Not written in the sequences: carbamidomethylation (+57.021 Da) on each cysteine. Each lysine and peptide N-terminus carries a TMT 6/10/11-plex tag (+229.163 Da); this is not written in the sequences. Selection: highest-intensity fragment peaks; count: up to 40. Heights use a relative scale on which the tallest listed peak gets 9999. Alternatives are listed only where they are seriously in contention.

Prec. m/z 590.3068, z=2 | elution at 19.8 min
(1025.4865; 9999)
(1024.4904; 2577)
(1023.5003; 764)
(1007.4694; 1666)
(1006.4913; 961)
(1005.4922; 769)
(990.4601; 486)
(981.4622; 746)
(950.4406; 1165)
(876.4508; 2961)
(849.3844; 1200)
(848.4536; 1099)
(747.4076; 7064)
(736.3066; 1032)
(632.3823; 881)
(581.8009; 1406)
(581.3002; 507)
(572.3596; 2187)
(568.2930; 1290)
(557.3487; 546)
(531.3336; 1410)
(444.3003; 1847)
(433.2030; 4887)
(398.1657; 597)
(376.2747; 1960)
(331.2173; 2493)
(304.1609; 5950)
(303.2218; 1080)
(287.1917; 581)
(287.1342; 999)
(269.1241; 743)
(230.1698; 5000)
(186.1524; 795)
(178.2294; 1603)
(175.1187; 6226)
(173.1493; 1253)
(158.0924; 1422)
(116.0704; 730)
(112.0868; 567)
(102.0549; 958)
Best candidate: TLSTDEER (confident)
Calculated monoisotopic mass: 1178.5982 Da
Matched intensity: 60%
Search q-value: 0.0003
Measured neutral mass: 1178.599 Da
Residues the ladder does not order: none
Annotation: b5 = 747.41, y1 = 175.12, y2 = 304.16, intact tag = 230.17, y3 = 433.20, b6 = 876.45, b1 = 331.22, b2 = 444.30, y1-NH3 = 158.09, b3 = 531.33, a6 = 848.45, a1 = 303.22, y6 = 736.31, y2-NH3 = 287.13, b7 iso1 = 1006.49, imm E = 102.05, b4 = 632.38, b7 = 1005.49, imm R-NH3 = 112.09, p-H2O++ = 581.30

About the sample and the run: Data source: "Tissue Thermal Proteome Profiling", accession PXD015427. Sample source (organism): Rattus norvegicus. Thermal proteome profiling is applied to tissues from animals dosed with the histone deacetylase inhibitor panobinostat, and to whole blood, to map proteome-wide thermal stability and organ-specific target and off-target engagement. Samples heated across a temperature range are multiplexed with TMT10 labels, so each run holds several temperature points. The proteins underwent trypsin digestion. Precursors were fragmented using HCD; instrument: Q Exactive.